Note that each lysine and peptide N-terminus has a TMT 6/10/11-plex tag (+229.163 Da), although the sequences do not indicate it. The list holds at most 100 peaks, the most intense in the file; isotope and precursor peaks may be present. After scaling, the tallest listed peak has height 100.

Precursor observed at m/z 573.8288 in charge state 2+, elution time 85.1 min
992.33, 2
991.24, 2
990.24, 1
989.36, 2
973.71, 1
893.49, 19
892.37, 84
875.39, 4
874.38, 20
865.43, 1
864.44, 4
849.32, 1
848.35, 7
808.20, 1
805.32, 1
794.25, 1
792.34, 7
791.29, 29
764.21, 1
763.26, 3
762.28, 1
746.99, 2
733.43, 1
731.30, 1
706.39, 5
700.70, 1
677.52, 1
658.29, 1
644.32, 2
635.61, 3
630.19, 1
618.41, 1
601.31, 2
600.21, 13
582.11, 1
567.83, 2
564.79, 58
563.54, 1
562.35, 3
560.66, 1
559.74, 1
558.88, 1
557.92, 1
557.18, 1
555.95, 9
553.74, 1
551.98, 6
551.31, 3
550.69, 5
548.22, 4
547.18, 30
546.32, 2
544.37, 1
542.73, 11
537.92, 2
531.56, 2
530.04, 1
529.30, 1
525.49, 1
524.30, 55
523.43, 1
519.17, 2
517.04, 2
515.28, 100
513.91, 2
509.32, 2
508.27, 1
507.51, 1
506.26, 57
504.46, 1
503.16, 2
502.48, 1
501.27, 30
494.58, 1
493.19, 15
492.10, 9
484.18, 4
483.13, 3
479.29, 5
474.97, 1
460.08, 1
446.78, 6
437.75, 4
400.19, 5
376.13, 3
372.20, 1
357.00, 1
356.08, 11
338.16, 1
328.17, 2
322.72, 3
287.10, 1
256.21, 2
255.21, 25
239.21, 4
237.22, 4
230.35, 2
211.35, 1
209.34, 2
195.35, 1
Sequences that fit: {"GLFPFTHV": "near certain"}
Modifications: only the fixed ones | Molecular formula: C54[13C]4H84N11[15N]O12 | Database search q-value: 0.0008 | From protein: Crk-like protein (CRKL, P46109) | Organism: Homo sapiens | Precursor neutral mass: 1145.643 Da | Cleavage: one end was not made by the enzyme | Residues whose order the peaks leave open: G1-L2
Explained peaks:
y2 255.21
y3 356.08
y5 600.21
b2 400.19
b3 547.18
b4 644.32
b5 791.29
b6 892.37
b7^2 515.28
b6-H2O 874.38
a6 864.44
precursor-H2O^2 564.79
y3 iso1 357.00
b3 iso1 548.22
y5 iso1 601.31
b5 iso1 792.34
b6-H2O iso1 875.39
b6 iso1 893.49

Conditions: Biological source: Homo sapiens. Sample conditions: strain: WM3918; material: melanoma cells; genotype: CRKL overexpression; extract: anti-V5 immunoprecipitation; multiplexed groups: V5-tagged CRKL bait (6 replicates) and untagged CRKL control (5 replicates). The peptides result from digestion with trypsin. Fragmentation: CID; instrument: Orbitrap Fusion Lumos. Fragment m/z values are accurate only to about 0.5.